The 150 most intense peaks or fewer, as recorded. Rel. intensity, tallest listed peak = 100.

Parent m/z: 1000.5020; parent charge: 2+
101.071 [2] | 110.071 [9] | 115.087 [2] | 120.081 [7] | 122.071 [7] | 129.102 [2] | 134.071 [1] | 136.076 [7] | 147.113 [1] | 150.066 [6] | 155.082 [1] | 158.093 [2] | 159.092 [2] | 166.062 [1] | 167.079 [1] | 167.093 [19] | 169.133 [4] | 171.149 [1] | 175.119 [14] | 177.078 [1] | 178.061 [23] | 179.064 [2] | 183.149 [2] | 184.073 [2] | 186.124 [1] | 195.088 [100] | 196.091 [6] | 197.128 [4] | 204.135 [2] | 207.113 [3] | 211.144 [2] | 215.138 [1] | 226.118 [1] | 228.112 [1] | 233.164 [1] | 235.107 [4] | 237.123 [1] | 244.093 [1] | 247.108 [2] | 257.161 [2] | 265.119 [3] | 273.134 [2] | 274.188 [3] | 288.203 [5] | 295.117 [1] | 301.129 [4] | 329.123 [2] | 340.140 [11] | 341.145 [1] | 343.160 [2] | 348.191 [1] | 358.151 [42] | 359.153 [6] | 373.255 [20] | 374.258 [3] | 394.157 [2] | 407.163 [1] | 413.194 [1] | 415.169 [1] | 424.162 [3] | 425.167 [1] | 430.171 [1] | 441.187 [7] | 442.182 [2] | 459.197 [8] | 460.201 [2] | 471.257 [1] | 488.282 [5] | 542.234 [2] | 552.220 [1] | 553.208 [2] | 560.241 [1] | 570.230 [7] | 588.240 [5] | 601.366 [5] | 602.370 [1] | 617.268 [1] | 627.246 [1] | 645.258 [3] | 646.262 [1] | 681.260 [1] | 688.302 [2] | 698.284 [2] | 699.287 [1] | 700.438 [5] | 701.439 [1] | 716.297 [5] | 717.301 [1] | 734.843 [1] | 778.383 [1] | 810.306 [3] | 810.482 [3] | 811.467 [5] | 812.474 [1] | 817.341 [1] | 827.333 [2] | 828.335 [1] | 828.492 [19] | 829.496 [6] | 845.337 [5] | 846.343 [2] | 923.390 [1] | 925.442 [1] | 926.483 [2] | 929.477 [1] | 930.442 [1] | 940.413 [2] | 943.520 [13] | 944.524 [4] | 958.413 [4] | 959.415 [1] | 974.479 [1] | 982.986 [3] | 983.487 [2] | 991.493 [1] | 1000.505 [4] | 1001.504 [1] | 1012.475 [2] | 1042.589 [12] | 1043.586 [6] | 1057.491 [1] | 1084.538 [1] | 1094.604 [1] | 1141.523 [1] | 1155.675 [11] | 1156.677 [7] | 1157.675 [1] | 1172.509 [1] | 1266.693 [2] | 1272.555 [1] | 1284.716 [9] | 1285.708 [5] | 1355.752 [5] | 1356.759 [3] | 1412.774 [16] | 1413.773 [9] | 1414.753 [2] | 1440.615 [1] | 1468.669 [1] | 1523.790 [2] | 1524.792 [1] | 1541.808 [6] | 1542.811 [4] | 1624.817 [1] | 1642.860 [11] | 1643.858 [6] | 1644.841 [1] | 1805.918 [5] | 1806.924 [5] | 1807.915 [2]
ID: GHYTEGAELVDQVLDVVR
Reliability: 99%
Calculated monoisotopic mass: 1999.0011 Da | Matched intensity: 79% | Backbone bonds with an ion: 16 of 17 | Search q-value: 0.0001 | Taxon: Neurospora crassa
Identified fragments: 195.088: b2+ | 358.151: b3+ | 373.255: y3+ | 167.093: a2+ | 828.492: y7+ | 1412.774: y13+ | 175.119: y1+ | 943.520: y8+ | 1042.589: y9+ | 1155.675: y10+ | 340.140: b3-H2O+ | 1642.860: y15+ | 110.071: immonium H | 1284.716: y11+ | 1413.773: y13+ isotope | 459.197: b4+ | 1156.677: y10+ isotope | 136.076: immonium Y | 570.230: b5-H2O+ | 441.187: b4-H2O+ | 196.091: b2+ isotope | 1541.808: y14+ | 1643.858: y15+ isotope | 829.496: y7+ isotope | 359.153: internal TEGA | 1043.586: y9+ isotope | 601.366: y5+ | 488.282: y4+ | 716.297: b7+ | 1355.752: y12+ | 1805.918: y16+ | 845.337: b8+ | 700.438: y6+ | 588.240: b5+ | 1806.924: y16+ isotope | 811.467: y7-NH3+ | 301.129: internal HY | 944.524: y8+ isotope | 1542.811: y14+ isotope | 1000.505: parent++ | 274.188: y2+ | 374.258: y3+ isotope | 1356.759: y12+ isotope | 645.258: b6+ | 810.482: y7-H2O+ | 265.119: internal YT | 1523.790: y14-H2O+ | 688.302: a7+ | 273.134: internal HY-CO | 158.093: y1-NH3+ | 460.201: b4+ isotope | 926.483: y8-NH3+ | 698.284: b7-H2O+ | 394.157: internal YTE | 846.343: b8+ isotope | 940.413: b9-H2O+ | 257.161: y2-NH3+ | 1266.693: y11-H2O+ | 1807.915: y16+ 2nd isotope | 343.160: internal VDQ | 827.333: b8-H2O+ | 101.071: immonium Q | 247.108: internal YT-H2O | 701.439: y6+ isotope | 1057.491: b10+ | 817.341: a8+ | 1524.792: y14-H2O+ isotope | 1172.509: b11+ | 717.301: b7+ isotope | 602.370: y5+ isotope | 627.246: b6-H2O+ | 341.145: b3-H2O+ isotope | 471.257: y4-NH3+ | 646.262: b6+ isotope | 244.093: internal DQ | 1157.675: y10+ 2nd isotope | 991.493: parent-H2O++ | 812.474: y7-NH3+ isotope | 237.123: internal YT-CO | 177.078: b2-H2O+ | 699.287: b7-H2O+ isotope | 828.335: b8-H2O+ isotope | 617.268: a6+

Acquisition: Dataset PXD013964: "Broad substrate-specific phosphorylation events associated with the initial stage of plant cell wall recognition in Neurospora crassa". The sample derives from Neurospora crassa. Conditions of this sample: strain: FGSC 2489; genotype: wild type; medium: Vogel's salts, pre-grown on 2% sucrose; treatment: glucomannodextrins; dose: 2 mM; time: 2 minute. enzyme=trypsin. The spectra were recorded on Q Exactive.